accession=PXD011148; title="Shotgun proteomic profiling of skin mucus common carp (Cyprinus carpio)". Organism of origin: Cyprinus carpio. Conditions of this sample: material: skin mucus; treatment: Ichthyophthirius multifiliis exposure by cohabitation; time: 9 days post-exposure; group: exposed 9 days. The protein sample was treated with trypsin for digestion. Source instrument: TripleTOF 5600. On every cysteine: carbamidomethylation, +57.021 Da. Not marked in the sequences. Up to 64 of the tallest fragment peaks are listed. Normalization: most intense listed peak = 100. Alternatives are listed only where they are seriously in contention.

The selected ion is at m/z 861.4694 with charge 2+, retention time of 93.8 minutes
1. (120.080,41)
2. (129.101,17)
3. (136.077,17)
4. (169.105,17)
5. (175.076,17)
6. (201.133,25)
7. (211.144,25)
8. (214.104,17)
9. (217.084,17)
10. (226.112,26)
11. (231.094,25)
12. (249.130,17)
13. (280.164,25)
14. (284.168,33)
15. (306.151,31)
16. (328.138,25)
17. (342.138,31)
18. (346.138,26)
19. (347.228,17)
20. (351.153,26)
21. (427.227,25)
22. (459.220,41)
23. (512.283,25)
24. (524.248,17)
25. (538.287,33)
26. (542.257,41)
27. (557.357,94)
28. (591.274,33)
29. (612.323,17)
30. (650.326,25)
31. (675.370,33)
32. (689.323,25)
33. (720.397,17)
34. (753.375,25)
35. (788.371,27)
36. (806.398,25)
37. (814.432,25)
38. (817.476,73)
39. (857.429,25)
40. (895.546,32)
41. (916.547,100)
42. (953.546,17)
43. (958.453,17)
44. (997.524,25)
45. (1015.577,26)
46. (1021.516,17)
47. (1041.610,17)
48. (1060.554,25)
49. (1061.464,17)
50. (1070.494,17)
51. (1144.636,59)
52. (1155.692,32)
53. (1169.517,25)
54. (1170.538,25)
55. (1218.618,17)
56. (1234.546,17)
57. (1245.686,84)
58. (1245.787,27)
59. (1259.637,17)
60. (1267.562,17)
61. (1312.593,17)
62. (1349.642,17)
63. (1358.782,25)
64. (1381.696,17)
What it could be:
1) EFSITEVVPYPISLK [90%]
Monoisotopic mass: 1720.9287 Da
Error: -2.6 ppm
Intensity explained: 37%
Backbone bonds with an ion: 7 of 14
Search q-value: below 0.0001
Annotation:
1. (120.080,41) immonium F
2. (129.101,17) y1-18
3. (136.077,17) immonium Y
4. (169.105,17) unknown
5. (175.076,17) unknown
6. (201.133,25) unknown
7. (211.144,25) unknown
8. (214.104,17) unknown
9. (217.084,17) unknown
10. (226.112,26) unknown
11. (231.094,25) unknown
12. (249.130,17) unknown
13. (280.164,25) unknown
14. (284.168,33) unknown
15. (306.151,31) unknown
16. (328.138,25) unknown
17. (342.138,31) unknown
18. (346.138,26) b3-18
19. (347.228,17) y3
20. (351.153,26) unknown
21. (427.227,25) unknown
22. (459.220,41) b4-18
23. (512.283,25) unknown
24. (524.248,17) unknown
25. (538.287,33) unknown
26. (542.257,41) unknown
27. (557.357,94) y5
28. (591.274,33) unknown
29. (612.323,17) unknown
30. (650.326,25) unknown
31. (675.370,33) unknown
32. (689.323,25) b6-18
33. (720.397,17) unknown
34. (753.375,25) unknown
35. (788.371,27) b7-18
36. (806.398,25) b7
37. (814.432,25) unknown
38. (817.476,73) y7
39. (857.429,25) unknown
40. (895.546,32) unknown
41. (916.547,100) y8
42. (953.546,17) unknown
43. (958.453,17) unknown
44. (997.524,25) unknown
45. (1015.577,26) unknown
46. (1021.516,17) unknown
47. (1041.610,17) unknown
48. (1060.554,25) unknown
49. (1061.464,17) unknown
50. (1070.494,17) unknown
51. (1144.636,59) y10
52. (1155.692,32) unknown
53. (1169.517,25) unknown
54. (1170.538,25) unknown
55. (1218.618,17) unknown
56. (1234.546,17) unknown
57. (1245.686,84) y11
58. (1245.787,27) unknown
59. (1259.637,17) unknown
60. (1267.562,17) unknown
61. (1312.593,17) unknown
62. (1349.642,17) unknown
63. (1358.782,25) y12
64. (1381.696,17) unknown